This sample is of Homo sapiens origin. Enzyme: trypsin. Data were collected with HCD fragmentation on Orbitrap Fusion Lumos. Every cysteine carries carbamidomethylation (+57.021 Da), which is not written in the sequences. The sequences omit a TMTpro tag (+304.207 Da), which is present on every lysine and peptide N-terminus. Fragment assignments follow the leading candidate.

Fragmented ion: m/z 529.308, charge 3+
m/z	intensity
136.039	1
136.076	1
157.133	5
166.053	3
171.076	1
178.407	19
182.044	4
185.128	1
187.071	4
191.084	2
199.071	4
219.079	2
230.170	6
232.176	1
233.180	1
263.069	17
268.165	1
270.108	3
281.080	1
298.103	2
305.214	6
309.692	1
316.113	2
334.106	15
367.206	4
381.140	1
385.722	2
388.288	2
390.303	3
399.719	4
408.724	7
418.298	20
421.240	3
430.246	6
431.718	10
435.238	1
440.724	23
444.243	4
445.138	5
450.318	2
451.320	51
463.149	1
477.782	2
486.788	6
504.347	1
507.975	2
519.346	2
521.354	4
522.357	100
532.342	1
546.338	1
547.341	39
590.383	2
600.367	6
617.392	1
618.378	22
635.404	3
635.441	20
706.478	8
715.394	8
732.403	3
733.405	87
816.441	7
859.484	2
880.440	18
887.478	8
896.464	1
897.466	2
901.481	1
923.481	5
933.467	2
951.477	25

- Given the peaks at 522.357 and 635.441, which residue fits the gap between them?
  The peaks are 113.084 apart, matching leucine or isoleucine (L/I) with residue mass 113.084.

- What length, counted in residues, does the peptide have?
  Length: 9 residues.

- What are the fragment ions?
  * 451.320 = y1+ +K
* 522.357 = y2+ +A
* 635.441 = y3+ +L
* 706.478 = y4+ +A
* 418.298 = b1+ +L
* 547.341 = b2+ +E
* 618.378 = b3+ +A
* 733.405 = b4+ +D
* 880.440 = b5+ +M[+15.9949]
* 951.477 = b6+ +A
* 504.347 = y2-H2O+
* 600.367 = b3-H2O+
* 715.394 = b4-H2O+
* 816.441 = b5-CH4SO+
* 887.478 = b6-CH4SO+
* 933.467 = b6-H2O+
* 390.303 = a1+
* 519.346 = a2+
* 590.383 = a3+
* 923.481 = a6+
* 507.975 = p-CH4SO+++
* 157.133 = internal AL-CO
* 185.128 = internal AL
* 187.071 = internal AD
* 191.084 = internal M[+15.9949]A-CO
* 219.079 = internal M[+15.9949]A
* 263.069 = internal DM[+15.9949]
* 298.103 = internal EAD-H2O
* 316.113 = internal EAD
* 334.106 = internal ADM[+15.9949]
* 463.149 = internal EADM[+15.9949]
* 305.214 = whole tag

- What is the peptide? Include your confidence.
  LEADM[+15.9949]ALAK - 0.99

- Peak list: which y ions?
  y1, y2, y3 and y4.